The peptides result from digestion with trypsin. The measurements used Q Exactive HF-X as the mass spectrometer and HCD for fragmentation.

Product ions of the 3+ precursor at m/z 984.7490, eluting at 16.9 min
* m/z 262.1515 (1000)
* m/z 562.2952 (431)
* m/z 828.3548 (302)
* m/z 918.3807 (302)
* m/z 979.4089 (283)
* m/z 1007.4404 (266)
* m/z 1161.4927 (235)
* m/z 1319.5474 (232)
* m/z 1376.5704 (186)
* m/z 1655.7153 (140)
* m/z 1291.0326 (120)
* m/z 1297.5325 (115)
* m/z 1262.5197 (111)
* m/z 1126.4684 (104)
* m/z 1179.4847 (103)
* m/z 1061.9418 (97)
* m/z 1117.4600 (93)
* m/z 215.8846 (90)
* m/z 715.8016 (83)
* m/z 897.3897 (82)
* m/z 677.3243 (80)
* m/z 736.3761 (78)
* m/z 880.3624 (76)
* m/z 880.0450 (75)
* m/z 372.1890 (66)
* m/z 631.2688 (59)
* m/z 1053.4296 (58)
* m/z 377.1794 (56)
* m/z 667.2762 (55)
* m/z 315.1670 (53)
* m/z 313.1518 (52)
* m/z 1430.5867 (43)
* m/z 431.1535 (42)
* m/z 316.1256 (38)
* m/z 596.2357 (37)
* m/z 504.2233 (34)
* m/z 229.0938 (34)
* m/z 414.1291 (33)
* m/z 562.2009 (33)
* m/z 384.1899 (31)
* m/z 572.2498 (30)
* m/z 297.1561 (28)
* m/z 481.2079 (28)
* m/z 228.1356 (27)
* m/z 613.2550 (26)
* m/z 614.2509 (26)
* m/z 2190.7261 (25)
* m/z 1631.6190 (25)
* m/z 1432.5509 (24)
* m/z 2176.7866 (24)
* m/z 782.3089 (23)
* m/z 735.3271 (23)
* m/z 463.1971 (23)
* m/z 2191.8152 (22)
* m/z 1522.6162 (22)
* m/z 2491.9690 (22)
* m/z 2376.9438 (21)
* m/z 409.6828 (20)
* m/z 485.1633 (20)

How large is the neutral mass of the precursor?
2951.225 Da [(m/z − 1.00728) × 3].

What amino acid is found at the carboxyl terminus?
R = arginine.

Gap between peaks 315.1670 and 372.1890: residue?
A residue mass of 57.0215, that of glycine (G), matches the observed gap of 57.0220.

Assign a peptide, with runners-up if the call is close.
  SLNGGSDAQESNHPQHNGDSNEDGKDSR 0.99

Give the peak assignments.
262.1515 y2; 562.2952 y5; 828.3548 y15++; 1007.4404 y9; 1161.4927 y21++; 1319.5474 y25++; 1376.5704 y26++; 1655.7153 y15; 1291.0326 y24++; 1297.5325 b13; 1262.5197 y23++; 1179.4847 y11; 1061.9418 y19++; 1117.4600 y20-NH3++; 715.8016 y13++; 677.3243 y6; 372.1890 b4; 631.2688 b7; 1053.4296 y19-NH3++; 377.1794 y3; 315.1670 b3; 1430.5867 y13; 316.1256 internal NGGS; 504.2233 y9++; 229.0938 internal NGG; 297.1561 b3-H2O; 228.1356 internal LN; 613.2550 b7-H2O

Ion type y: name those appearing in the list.
y2, y3, y5, y6, y9, y11, y13, y15, y19, y21, y23, y24, y25 and y26.

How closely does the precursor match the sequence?
Using the theoretical m/z of 984.7494, one obtains an error of -0.4 ppm.